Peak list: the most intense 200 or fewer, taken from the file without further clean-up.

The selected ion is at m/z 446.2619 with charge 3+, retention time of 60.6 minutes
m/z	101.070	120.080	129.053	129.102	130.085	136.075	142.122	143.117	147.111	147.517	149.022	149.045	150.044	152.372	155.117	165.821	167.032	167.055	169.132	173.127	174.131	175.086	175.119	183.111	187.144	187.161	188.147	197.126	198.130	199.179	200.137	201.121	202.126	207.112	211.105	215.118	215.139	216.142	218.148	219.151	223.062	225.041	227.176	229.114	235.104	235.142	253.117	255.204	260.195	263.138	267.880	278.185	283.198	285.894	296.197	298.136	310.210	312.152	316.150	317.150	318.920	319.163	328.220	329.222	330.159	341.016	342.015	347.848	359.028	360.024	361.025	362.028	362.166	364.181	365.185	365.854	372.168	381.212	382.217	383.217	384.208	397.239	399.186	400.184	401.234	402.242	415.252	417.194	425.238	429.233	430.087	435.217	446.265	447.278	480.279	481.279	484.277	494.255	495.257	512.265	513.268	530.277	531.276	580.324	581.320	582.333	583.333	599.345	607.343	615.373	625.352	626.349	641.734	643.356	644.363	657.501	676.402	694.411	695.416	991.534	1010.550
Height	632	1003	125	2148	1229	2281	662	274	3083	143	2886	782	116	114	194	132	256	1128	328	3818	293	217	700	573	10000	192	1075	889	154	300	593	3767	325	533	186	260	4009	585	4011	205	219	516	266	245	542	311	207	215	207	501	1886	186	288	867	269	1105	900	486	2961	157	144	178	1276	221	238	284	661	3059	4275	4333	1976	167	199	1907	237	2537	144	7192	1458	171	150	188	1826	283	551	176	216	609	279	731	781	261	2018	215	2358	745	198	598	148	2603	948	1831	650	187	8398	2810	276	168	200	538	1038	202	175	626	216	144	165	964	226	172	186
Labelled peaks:
* 147.11 = y1 +K
* 218.15 = y2 +A
* 381.21 = y3 +Y
* 480.28 = y4 +V
* 581.32 = y5 +T
* 694.41 = y6 +I
* 215.14 = b2 +TI
* 328.22 = b3 +L
* 415.25 = b4 +S
* 530.28 = b5 +D
* 643.36 = b6 +L
* 129.10 = y1-H2O
* 130.09 = y1-NH3
* 200.14 = y2-H2O
* 201.12 = y2-NH3
* 364.18 = y3-NH3
* 676.40 = y6-H2O
* 991.53 = y9-H2O
* 197.13 = b2-H2O
* 310.21 = b3-H2O
* 397.24 = b4-H2O
* 512.27 = b5-H2O
* 625.35 = b6-H2O
* 187.14 = a2
* 199.18 = int. IL-CO
* 207.11 = int. YA-CO
* 227.18 = int. IL
* 235.10 = int. YA
* 235.14 = int. VY-CO
* 263.14 = int. VY
* 298.14 = int. LSD-H2O
* 316.15 = int. LSD
* 429.23 = int. ILSD
* 136.08 = imm Y
* 188.15 = a2 M+1
* 198.13 = b2-H2O M+1
* 202.13 = y2-NH3 M+1
* 216.14 = b2 M+1
* 219.15 = y2 M+1
* 317.15 = int. LSD M+1
* 329.22 = b3 M+1
* 365.19 = y3-NH3 M+1
* 382.22 = y3 M+1
* 383.22 = y3 M+2
* 481.28 = y4 M+1
* 513.27 = b5-H2O M+1
* 531.28 = b5 M+1
* 644.36 = b6 M+1
* 695.42 = y6 M+1
Assignment: TILSDLITVYAK [0.99]
Calculated mass: 1335.7650 Da
Bonds covered: 10 of 11
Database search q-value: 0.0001
Neutral mass: 1335.764 Da

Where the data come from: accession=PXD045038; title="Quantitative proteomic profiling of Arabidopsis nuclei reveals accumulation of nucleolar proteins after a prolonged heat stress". Species: Arabidopsis thaliana. Experimental condition: strain: Col-0; material: seedling nuclei; time: 15-day-old seedlings; medium: MS medium with 1% sucrose; extract: nuclear protein extract. The proteins underwent trypsin digestion. MS used: Q Exactive Plus.